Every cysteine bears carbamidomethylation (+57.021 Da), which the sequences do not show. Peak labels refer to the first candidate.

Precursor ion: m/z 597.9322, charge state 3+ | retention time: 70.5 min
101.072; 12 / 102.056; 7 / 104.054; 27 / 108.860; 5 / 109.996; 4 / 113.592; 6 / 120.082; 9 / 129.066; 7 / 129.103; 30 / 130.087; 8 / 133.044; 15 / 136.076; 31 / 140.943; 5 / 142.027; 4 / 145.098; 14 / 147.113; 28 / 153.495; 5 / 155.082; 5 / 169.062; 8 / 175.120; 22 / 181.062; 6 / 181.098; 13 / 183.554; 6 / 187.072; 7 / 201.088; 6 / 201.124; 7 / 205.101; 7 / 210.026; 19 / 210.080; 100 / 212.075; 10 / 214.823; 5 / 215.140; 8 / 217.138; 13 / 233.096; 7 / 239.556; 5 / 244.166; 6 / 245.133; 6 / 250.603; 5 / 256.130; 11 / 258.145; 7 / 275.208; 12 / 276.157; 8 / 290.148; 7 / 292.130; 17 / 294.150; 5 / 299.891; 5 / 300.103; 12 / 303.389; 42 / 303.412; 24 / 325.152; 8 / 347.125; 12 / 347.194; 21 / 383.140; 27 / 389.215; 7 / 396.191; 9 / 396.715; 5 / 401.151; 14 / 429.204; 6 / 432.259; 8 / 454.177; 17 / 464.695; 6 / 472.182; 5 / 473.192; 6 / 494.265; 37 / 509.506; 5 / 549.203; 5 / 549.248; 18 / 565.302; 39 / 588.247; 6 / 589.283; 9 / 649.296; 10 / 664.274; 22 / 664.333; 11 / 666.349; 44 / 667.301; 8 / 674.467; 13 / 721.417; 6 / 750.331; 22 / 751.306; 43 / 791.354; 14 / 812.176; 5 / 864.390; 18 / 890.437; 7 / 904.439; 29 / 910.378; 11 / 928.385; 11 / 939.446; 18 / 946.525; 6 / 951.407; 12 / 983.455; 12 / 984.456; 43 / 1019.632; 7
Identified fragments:
- 175.12: y1 +R
- 290.15: y2 +D
- 389.22: y3 +V
- 549.25: y4 +C
- 664.27: y5 +N(deam)
- 751.31: y6 +S
- 864.39: y7 +L
- 667.30: b6
- 928.39: b8 +TC
- 464.70: b8(2+)
- 649.30: b6-H2O
- 325.15: b6-H2O(2+)
- 910.38: b8-H2O
- 201.12: a2
- 102.06: immonium E
- 133.04: immonium C(cam)
Match: LDHATETCLSN(deam)CVDR
Est. probability: 0.99
Modifications: deamidation on N11 | Molecular formula: C70H114N22O29S2 | Monoisotopic mass: 1790.7563 Da | Precursor mass error: +10.3 ppm | Source protein: Mitochondrial import inner membrane translocase subunit Tim8 (Tim8, Q9Y1A3) | Taxon: Drosophila melanogaster | Measured neutral mass: 1790.775 Da

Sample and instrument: The sample was prepared from Drosophila melanogaster. The peptides come from proteins digested with trypsin. Which fragmentation method? HCD.